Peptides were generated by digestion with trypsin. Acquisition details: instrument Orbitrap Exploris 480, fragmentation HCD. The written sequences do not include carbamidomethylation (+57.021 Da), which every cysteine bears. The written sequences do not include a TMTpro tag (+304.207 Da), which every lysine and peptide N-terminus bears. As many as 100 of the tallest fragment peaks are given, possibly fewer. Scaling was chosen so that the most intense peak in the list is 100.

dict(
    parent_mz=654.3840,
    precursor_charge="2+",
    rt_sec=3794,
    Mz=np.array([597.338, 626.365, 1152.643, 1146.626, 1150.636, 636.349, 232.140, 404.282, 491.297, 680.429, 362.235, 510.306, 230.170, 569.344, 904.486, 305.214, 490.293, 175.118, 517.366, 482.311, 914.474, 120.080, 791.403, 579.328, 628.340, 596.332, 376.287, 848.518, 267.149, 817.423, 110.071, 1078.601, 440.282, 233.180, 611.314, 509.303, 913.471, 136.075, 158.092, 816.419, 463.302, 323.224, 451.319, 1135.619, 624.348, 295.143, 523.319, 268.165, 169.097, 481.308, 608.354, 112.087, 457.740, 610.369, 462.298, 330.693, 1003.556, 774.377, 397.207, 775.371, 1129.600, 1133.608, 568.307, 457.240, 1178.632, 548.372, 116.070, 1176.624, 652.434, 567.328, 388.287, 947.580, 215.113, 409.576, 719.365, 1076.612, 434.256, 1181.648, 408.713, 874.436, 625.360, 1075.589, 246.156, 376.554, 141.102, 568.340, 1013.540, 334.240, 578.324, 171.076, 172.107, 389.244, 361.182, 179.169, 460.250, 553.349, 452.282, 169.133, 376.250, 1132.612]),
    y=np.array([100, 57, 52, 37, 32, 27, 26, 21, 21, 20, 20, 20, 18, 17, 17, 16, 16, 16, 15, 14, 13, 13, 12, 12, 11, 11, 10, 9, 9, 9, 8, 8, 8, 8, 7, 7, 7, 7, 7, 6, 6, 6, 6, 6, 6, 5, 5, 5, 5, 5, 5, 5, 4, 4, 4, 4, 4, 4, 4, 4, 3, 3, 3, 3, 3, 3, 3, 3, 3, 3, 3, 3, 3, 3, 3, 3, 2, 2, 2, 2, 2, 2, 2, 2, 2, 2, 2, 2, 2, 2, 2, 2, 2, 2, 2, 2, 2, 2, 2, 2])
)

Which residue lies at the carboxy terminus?
Residue: arginine (R).

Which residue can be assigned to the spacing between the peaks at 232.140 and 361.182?
Taking the difference yields 129.042, in agreement with glutamate (E), residue mass 129.043.

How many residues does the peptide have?
It has 9 residues.

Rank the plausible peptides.
VIYPAVEGR
Certainty: 99%

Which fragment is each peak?
y2+ 232.140, b1+ 404.282, b3+ 680.429, y8+ 904.486, tag ion 305.214, y1+ 175.118, b2+ 517.366, y7+ 791.403, y6+ 628.340, a1+ 376.287, b5+ 848.518, y6-NH3+ 611.314, Imm-Y 136.075, y1-NH3+ 158.092, internal PAV 268.165, Imm-R-NH3 112.087, y7-NH3+ 774.377, internal PAVE 397.207, a3+ 652.434, b6+ 947.580, y2-NH3+ 215.113, y3+ 361.182, y4+ 460.250